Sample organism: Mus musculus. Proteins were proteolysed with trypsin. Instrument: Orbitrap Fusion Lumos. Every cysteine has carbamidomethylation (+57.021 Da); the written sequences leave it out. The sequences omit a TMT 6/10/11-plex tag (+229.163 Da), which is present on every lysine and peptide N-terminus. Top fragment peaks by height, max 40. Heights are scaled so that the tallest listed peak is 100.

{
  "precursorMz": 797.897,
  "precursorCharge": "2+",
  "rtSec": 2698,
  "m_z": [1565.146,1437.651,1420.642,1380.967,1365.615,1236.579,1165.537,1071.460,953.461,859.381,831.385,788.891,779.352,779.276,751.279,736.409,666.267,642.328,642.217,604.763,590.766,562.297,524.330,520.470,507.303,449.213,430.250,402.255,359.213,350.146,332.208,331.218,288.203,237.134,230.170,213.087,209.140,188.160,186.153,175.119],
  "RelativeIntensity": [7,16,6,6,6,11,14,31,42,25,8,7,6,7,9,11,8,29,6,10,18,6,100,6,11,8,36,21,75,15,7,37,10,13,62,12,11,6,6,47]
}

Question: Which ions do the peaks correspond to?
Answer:
  175.119 y1 +R
  288.203 y2 +L
  524.330 y4 +HV
  736.409 y6 +PD
  953.461 y8 +GC
  1165.537 y10 +PD
  1236.579 y11 +A
  359.213 b1 +E
  430.250 b2 +A
  642.328 b4 +PD
  859.381 b6 +GC
  1071.460 b8 +PD
  604.763 b9(2+) +H
  507.303 y4-17
  331.218 a1
  402.255 a2
  831.385 a6
  788.891 parent-18(2+)
  209.140 int(HV-28)
  213.087 int(PD)
  237.134 int(HV)
  350.146 int(PDH)
  449.213 int(PDHV)
  562.297 int(PDHVL)
  642.217 int(PDGCPD)
  230.170 cleaved tag

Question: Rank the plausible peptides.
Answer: EAPDGCPDHVLR
Match probability: 99%